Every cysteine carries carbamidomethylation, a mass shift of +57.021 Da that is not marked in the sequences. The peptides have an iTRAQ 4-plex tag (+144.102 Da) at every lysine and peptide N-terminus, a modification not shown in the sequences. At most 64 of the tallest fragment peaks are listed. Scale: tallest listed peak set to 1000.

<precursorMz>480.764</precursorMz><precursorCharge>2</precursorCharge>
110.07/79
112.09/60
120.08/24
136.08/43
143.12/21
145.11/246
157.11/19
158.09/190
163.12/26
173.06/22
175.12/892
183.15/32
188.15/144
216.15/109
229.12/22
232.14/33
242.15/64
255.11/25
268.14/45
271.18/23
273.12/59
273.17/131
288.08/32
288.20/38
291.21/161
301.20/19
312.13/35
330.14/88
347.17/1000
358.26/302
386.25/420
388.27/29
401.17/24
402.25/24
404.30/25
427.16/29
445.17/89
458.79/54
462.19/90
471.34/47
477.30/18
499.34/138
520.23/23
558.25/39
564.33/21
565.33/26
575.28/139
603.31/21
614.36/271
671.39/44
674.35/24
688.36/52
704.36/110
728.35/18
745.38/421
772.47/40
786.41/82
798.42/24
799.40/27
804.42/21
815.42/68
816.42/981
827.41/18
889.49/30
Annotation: 175.12 -> y1 | 347.17 -> y3 | 462.19 -> y4 | 575.28 -> y5 | 688.36 -> y6 | 745.38 -> y7 | 216.15 -> b1 | 273.17 -> b2 | 386.25 -> b3 | 499.34 -> b4 | 614.36 -> b5 | 671.39 -> b6 | 786.41 -> b7 | 157.11 -> y1-H2O | 158.09 -> y1-NH3 | 273.12 -> y2-NH3 | 330.14 -> y3-NH3 | 445.17 -> y4-NH3 | 558.25 -> y5-NH3 | 188.15 -> a1 | 358.26 -> a3 | 471.34 -> a4 | 173.06 -> internal DG | 229.12 -> internal LD | 288.08 -> internal DGD | 401.17 -> internal LDGD | 112.09 -> imm. R-NH3 | 145.11 -> whole tag
Putative peptide: AGLLDGDR
Posterior probability: 0.99
Mods: only the fixed ones; Calculated mass: 959.5158 Da; Intensity explained: 69%; Cleavages seen: 7 of 7; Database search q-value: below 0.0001; Source protein: Na(+)/H(+) exchange regulatory cofactor NHE-RF3 (Pdzk1, Q9JIL4); Measured neutral mass: 959.513 Da; Order not fixed by the main ion series: none

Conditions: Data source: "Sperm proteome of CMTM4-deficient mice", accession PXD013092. The sample analysed here came from Mus musculus. Digested with trypsin. Mass spectrometer: Q Exactive.